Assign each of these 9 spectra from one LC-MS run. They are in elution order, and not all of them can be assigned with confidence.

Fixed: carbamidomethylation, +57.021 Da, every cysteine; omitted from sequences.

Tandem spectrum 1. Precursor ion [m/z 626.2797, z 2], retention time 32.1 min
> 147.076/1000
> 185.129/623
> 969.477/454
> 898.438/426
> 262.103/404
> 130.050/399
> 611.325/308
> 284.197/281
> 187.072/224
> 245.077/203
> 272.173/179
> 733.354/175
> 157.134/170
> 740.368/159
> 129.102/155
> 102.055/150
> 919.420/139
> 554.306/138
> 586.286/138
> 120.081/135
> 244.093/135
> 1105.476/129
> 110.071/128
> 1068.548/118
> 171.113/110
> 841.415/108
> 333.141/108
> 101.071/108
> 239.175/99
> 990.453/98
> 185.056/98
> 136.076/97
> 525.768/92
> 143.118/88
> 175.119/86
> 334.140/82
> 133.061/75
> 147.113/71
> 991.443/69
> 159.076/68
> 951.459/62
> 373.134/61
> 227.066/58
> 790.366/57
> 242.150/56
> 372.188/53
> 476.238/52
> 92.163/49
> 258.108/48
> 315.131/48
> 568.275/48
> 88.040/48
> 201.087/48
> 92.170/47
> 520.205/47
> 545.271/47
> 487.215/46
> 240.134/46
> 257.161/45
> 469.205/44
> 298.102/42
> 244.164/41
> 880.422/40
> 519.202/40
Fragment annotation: y1 +Q 147.076, y2 +D 262.103, y3 +A 333.141, y5 +GE 519.202, b2 +KQ 257.161, b3 +N[+0.9840] 372.188, b4 +D 487.215, b5 +V 586.286, b6 +F 733.354, b7 +G 790.366, b8 +E 919.420, b9 +A 990.453, b10 +D 1105.476, y1-NH3 130.050, y2-H2O 244.093, y2-NH3 245.077, y3-H2O 315.131, b2-NH3 240.134, b4-H2O 469.205, b5-H2O 568.275, GEA internal 258.108, FGE internal 334.140, GEAD internal 373.134, D immonium 88.040, Q immonium 101.071, E immonium 102.055, F immonium 120.081
Sequence: KQN[+0.9840]DVFGEADQ
How sure: 98%
Also possible: -
Matched intensity: 44% | From protein: Rab GDP dissociation inhibitor alpha (Gdi1, P50396) | Protein positions: 437-447 | Precursor neutral mass: 1250.545 Da

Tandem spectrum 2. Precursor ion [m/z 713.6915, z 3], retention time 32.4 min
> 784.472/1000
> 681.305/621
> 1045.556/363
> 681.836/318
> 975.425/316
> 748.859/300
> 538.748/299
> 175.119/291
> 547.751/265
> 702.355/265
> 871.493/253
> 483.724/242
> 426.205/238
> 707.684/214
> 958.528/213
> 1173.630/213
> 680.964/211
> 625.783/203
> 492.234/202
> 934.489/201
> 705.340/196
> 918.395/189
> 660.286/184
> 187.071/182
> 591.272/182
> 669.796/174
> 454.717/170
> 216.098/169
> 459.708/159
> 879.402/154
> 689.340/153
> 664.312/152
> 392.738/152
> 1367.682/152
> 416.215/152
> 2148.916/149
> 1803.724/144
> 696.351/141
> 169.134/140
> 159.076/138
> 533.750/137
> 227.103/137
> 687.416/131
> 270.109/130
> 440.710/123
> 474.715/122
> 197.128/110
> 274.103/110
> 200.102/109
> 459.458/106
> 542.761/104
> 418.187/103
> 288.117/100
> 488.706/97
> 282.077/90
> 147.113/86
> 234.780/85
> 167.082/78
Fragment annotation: y1 +R 175.119, y7 687.416, y8 +P 784.472, y8++ 392.738, y9 +S 871.493, y10 +S 958.528, y11 +S 1045.556, y12 +Q 1173.630, b2 +DA 187.071, b3 +S 274.103, b9 879.402, b10++ +S 483.724, b11++ +Q 547.751, b12++ +S 591.272, b10-H2O++ 474.715, b11-H2O++ 538.748, b13-H2O++ 625.783, b14-NH3++ 669.796, a2 159.076, precursor-H2O+++ 707.684, SQ internal 216.098
Sequence: DASPGR[+14.0157]GSHSQSSSPGALTLGR
How sure: 30%
Also possible: -
Precursor neutral mass: 2138.053 Da

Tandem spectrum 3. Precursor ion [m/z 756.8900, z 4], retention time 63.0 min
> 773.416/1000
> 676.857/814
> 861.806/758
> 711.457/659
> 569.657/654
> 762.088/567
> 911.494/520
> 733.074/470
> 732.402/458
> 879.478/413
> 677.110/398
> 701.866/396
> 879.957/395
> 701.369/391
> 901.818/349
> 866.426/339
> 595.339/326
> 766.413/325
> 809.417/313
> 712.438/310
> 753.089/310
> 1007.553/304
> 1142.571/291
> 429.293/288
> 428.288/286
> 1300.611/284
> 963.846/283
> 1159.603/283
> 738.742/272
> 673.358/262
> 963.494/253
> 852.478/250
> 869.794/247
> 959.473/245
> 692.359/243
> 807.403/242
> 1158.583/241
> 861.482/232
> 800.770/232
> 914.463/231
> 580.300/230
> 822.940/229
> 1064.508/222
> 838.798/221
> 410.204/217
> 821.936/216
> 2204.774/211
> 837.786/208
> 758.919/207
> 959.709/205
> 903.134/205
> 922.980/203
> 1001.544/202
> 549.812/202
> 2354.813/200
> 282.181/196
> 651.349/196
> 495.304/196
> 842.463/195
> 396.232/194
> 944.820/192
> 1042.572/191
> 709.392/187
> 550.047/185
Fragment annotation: y6 766.413, y7 +L 879.478, y8 +Q 1007.553, b7 807.403, b13++ 701.369, b15++ +LQ 821.936, b17++ +DC 959.473, y7-H2O 861.482, b13-H2O++ 692.359, b19-NH3++ 1064.508, b13++ isotope 701.866
Sequence: RPTVESHHVSITGLQDCVQLNQYTLK picked at isotope +1
How sure: 30%
Also possible: -
Precursor neutral mass: 3023.531 Da (M+1 peak)

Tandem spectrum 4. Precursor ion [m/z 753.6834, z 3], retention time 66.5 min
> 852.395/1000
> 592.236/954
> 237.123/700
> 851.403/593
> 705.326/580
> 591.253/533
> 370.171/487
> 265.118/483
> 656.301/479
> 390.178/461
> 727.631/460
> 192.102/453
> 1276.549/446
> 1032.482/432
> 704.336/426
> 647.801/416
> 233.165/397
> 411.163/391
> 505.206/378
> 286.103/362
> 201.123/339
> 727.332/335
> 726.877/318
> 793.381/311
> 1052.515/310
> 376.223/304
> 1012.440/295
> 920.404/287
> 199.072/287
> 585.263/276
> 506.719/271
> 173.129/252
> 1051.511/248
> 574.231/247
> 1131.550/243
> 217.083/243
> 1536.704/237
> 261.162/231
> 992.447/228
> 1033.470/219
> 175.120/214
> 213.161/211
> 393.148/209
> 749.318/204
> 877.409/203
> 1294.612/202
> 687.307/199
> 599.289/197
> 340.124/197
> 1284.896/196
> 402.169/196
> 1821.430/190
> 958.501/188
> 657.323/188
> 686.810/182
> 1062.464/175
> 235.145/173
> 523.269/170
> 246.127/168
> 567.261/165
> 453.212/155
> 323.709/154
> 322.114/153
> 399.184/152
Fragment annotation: y3 +HAY 390.178, y4 +N[+0.9840] 505.206, y5 +S 592.236, y6 +I 705.326, y7 +F 852.395, y9 +SL 1052.515, y17++ 877.409, b2 +YT 265.118, b10 920.404, y5-H2O 574.231, y6-H2O 687.307, b14-H2O 1276.549, b16-H2O 1536.704, a2 237.123, SN[+0.9840]H-H2O internal 322.114, SN[+0.9840]H internal 340.124, PSGQ internal 370.171, SN[+0.9840]HA internal 411.163, ISN[+0.9840]H internal 453.212
Sequence: YTPSGQSGAAASESLFISN[+0.9840]HAY
How sure: 85%
Also possible: -
Matched intensity: 39% | From protein: Fructose-bisphosphate aldolase A (Aldoa, P05064) | Protein positions: 343-364 | Precursor neutral mass: 2258.028 Da

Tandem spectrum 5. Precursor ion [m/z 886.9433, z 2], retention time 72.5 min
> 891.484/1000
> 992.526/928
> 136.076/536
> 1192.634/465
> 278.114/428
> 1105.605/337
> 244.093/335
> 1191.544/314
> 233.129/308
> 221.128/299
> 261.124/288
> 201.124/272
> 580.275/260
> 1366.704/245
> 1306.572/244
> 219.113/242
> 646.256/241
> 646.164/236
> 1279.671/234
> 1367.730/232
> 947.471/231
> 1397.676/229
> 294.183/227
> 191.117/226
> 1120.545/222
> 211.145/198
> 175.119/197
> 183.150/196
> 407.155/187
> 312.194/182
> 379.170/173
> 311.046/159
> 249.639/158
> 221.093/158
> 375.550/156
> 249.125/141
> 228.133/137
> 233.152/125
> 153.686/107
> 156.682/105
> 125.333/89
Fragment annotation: y7 891.484, y8 +T 992.526, y9 +I 1105.605, y10 +S 1192.634, y11 +S 1279.671, y12 +S 1366.704, b2 +YG 221.093, b3 +G 278.114, b4 +E 407.155, PL-CO internal 183.150, SI internal 201.124, PL internal 211.145, GGE internal 244.093, Y immonium 136.076
Sequence: YGGESSSITPLEELYK
How sure: 99%
Also possible: -
Matched intensity: 50% | From protein: Rab GDP dissociation inhibitor alpha (Gdi1, P50396) | Protein positions: 39-54 | Precursor neutral mass: 1771.872 Da

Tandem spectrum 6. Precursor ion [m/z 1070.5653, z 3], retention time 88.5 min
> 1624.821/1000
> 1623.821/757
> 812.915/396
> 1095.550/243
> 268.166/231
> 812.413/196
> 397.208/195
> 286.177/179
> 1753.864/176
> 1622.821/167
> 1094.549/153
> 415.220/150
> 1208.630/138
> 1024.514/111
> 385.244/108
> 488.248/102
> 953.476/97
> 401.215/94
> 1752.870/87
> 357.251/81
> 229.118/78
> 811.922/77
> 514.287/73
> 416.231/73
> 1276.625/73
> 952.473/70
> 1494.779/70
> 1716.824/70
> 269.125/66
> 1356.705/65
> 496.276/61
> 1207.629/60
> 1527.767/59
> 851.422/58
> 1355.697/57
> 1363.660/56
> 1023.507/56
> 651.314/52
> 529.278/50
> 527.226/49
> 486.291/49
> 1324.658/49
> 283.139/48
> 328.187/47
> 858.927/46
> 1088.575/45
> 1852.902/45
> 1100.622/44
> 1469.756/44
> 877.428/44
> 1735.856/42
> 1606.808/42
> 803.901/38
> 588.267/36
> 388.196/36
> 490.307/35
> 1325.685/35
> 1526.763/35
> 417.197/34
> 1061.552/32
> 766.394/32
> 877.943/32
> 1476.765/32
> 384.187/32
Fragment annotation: y3 +PER 401.215, y4 +S 488.248, y5 +Y 651.314, y7 +SL 851.422, y8 +T 952.473, y9 +A 1023.507, y10 +A 1094.549, y11 +I 1207.629, y15 1622.821, y15++ 811.922, b12 1356.705, b17 1852.902, y3-NH3 384.187, y8 isotope 953.476, y9 isotope 1024.514, y10 isotope 1095.550, y11 isotope 1208.630, y15 isotope 1623.821, y15 2nd isotope 1624.821
Sequence: YEM[+15.9949]HPLGVKVSVVEPGNFIAATSLYSPER picked at isotope +3
How sure: 55%
Also possible: YEM[+15.9949]HPLGVKVSVVEPGN[+0.9840]FIAATSLYSPER picked at isotope +2 (confidence 30%)
A deamidated peptide is hard to tell from a heavier isotope of the unmodified one.
From protein: D-beta-hydroxybutyrate dehydrogenase, mitochondrial (Bdh1, Q80XN0) | Protein positions: 224-252 | Precursor neutral mass: 3208.674 Da (M+3 peak)

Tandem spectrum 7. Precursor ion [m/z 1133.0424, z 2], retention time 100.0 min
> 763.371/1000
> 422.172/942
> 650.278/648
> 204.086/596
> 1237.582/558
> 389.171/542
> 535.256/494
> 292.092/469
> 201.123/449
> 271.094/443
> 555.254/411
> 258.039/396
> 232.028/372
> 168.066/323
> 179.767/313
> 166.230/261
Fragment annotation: y3 +CDK 422.172, y4 +I 535.256, y5 +D 650.278, y6 +L 763.371, b4 389.171
Sequence: ATSELNTAEDWGLILDICDK picked at isotope +1
How sure: 55%
Also possible: ATSELN[+0.9840]TAEDWGLILDICDK (confidence 35%)
A deamidated peptide is hard to tell from a heavier isotope of the unmodified one.
From protein: Signal transducing adapter molecule 1 (Stam, P70297) | Protein positions: 16-35 | Precursor neutral mass: 2264.070 Da (M+1 peak)

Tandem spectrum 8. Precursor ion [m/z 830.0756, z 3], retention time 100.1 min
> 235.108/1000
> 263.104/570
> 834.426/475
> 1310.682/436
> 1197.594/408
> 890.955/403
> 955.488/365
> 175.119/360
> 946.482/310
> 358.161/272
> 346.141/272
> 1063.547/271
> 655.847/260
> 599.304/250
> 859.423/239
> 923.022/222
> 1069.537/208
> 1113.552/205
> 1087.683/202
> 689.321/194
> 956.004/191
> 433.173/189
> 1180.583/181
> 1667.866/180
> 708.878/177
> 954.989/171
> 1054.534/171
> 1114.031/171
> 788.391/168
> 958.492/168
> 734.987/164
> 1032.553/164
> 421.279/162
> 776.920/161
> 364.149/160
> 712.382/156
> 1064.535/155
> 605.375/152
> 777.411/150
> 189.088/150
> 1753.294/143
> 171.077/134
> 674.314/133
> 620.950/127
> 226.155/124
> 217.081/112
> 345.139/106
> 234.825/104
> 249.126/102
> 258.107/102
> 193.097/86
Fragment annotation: y1 +R 175.119, y5 605.375, y9 1069.537, y10 +Q 1197.594, y10++ 599.304, y11 +L 1310.682, y11++ 655.847, y12++ +I 712.382, y13++ +E 776.920, y14 +D 1667.866, y14++ 834.426, y15++ +I 890.955, y16++ +Q 954.989, y19++ +TSE 1113.552, b2 +DF 263.104, b3 +T 364.149, y8-NH3 955.488, y10-NH3 1180.583, y16-NH3++ 946.482, y18-NH3++ 1054.534, b3-H2O 346.141, b4-H2O 433.173, a2 235.108, TS-H2O internal 171.077, TS internal 189.088, SE internal 217.081, EQ internal 258.107, SEQ internal 345.139, IDE internal 358.161
Sequence: DFTSEQIDEILQN[-17.0265]HTEIVFAR
How sure: 50%
Also possible: -
Precursor neutral mass: 2487.205 Da

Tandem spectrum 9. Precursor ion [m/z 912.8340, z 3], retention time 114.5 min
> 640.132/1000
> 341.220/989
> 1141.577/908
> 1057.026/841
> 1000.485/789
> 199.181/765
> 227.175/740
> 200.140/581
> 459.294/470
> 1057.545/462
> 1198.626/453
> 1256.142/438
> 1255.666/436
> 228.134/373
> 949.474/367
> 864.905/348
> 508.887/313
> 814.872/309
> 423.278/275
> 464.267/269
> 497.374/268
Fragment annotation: -
Sequence: unidentified
Precursor neutral mass: 2735.480 Da

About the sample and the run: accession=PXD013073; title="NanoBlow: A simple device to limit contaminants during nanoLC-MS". The sample was sourced from Mus musculus. Sample conditions: material: brain tryptic digest; dose: 100 ng peptide injected. Enzymatic digestion was performed using trypsin. Measured on Q Exactive (HCD).